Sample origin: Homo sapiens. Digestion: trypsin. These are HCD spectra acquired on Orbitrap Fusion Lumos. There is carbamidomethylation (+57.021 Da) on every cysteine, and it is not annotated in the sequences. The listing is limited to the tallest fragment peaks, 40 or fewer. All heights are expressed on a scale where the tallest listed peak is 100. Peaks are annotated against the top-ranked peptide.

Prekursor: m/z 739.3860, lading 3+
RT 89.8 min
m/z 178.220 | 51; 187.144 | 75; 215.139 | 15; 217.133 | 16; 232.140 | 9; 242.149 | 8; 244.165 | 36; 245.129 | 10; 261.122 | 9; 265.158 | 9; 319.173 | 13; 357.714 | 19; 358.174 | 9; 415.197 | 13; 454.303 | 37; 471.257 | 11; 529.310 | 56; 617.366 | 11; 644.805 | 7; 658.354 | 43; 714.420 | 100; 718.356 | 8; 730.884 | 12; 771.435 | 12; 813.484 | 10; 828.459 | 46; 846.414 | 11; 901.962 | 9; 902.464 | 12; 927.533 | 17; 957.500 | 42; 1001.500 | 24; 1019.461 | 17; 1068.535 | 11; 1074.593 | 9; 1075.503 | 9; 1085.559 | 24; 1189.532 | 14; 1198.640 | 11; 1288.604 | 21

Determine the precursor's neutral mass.
(m/z − 1.00728) × 3 = 2215.136 Da.

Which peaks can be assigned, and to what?
244.165 y2, 454.303 y4, 617.366 y5, 714.420 y6, 357.714 y6^2, 813.484 y7, 927.533 y8, 1074.593 y9, 1001.500 y15^2, 215.139 b2, 187.144 a2, 217.133 int(PF-28), 245.129 int(PF), 261.122 int(PY), 358.174 int(K[GG]D), 471.257 int(PYPL)

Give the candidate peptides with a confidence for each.
TLPFYK[GG]DYFNVPYPLPK
Confidence in the match: secure
Likely interfering peptide: GGAQTPLYCALQEGIEPLSGR [z=3] - 232.140 y2, 319.173 y3, 415.197 b5, 529.310 y5, 658.354 y6, 771.435 y7, 828.459 y8, 957.500 y9, 1019.461 b10, 1085.559 y10, 1198.640 y11